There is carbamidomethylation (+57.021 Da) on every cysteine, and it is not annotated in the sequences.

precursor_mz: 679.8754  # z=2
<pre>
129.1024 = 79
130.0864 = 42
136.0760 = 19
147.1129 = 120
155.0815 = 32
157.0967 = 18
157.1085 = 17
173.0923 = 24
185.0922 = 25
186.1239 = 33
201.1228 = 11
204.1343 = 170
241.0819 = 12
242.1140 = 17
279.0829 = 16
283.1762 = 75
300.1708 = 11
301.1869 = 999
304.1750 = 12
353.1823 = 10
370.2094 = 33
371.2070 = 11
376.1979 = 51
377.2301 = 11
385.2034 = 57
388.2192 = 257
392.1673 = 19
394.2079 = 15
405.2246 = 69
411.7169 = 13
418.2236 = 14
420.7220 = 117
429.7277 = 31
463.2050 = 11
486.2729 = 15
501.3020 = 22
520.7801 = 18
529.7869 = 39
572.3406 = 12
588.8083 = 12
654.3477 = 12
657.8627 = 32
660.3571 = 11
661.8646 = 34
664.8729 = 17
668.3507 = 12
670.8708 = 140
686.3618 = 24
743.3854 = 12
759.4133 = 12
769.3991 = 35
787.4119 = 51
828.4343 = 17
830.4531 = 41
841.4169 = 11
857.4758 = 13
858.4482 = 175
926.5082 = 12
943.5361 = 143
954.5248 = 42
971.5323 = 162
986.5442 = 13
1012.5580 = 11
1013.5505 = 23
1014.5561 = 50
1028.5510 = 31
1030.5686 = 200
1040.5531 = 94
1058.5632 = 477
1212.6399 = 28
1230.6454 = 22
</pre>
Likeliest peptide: RFTPPSTALSPGK - 99%
Calculated monoisotopic mass: 1357.7354 Da; Precursor mass error: +0.6 ppm; Share of listed intensity explained: 89%; Precursor neutral mass: 1357.736 Da; Residues the ladder does not order: R1-F2, P5-S6
Interpreted peaks:
ion	m/z
y1-H2O	129.1024
y1-NH3	130.0864
y1	147.1129
internal PG	155.0815
internal PS-CO	157.0967
internal TA	173.0923
internal PS	185.0922
y2-H2O	186.1239
internal LS	201.1228
y2	204.1343
internal SPG	242.1140
y3-H2O	283.1762
y3	301.1869
b2	304.1750
y4-H2O	370.2094
a3	377.2301
b7-H2O^2	385.2034
y4	388.2192
b7^2	394.2079
b3	405.2246
b8-H2O^2	420.7220
b8^2	429.7277
b9^2	486.2729
y5	501.3020
b10-H2O^2	520.7801
b10^2	529.7869
y6	572.3406
b6-H2O	668.3507
parent-H2O^2	670.8708
b6	686.3618
a7	759.4133
b7-H2O	769.3991
b7	787.4119
a8	830.4531
b8-NH3	841.4169
y9	857.4758
b8	858.4482
a9	943.5361
y10	954.5248
b9	971.5323
a10	1030.5686
b10-H2O	1040.5531
b10	1058.5632
b12	1212.6399

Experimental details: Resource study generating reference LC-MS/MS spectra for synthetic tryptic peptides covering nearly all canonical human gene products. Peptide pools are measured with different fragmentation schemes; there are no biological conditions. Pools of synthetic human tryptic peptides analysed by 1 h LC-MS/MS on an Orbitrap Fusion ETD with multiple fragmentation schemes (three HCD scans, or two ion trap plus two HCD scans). Experimental condition: run type: standard. The fragments were produced by HCD. Material: synthetic peptides.